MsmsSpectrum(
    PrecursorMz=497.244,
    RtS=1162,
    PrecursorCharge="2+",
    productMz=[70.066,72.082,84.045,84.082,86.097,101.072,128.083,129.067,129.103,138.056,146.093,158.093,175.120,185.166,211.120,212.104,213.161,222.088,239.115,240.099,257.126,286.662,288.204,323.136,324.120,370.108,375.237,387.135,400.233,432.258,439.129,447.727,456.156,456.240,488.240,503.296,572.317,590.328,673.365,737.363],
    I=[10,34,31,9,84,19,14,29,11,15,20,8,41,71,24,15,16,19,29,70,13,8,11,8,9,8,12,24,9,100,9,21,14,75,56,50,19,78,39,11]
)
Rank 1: QQM(ox)SAGSLR
Probability: 99%
Modified residues: oxidation on M3
Theoretical neutral mass: 992.4709 Da
Backbone bonds with an ion: 7 of 8
From protein: Probable imidazolonepropionase (AMDHD1, A0A671WWB4)
Organism: Sparus aurata
Observed mass: 992.473 Da
Order taken from the database: none
Ion assignments:
ion	m/z
Imm-Q-17	84.045
Imm-L/I	86.097
a1	101.072
int. AG	129.067
y1-17	158.093
y1	175.120
b2-18	239.115
b2-17	240.099
b2	257.126
y6-18^2	286.662
y2	288.204
y3	375.237
b3-17	387.135
y4	432.258
p-18^2	488.240
y5	503.296
y6-18	572.317
y6	590.328
y7-64	673.365
y7	737.363

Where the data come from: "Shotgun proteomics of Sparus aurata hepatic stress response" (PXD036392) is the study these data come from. The sample derives from Sparus aurata. Sample details: material: liver; trial: hypoxia; time: 48 h. The proteins had been digested by trypsin. Measured on Q Exactive.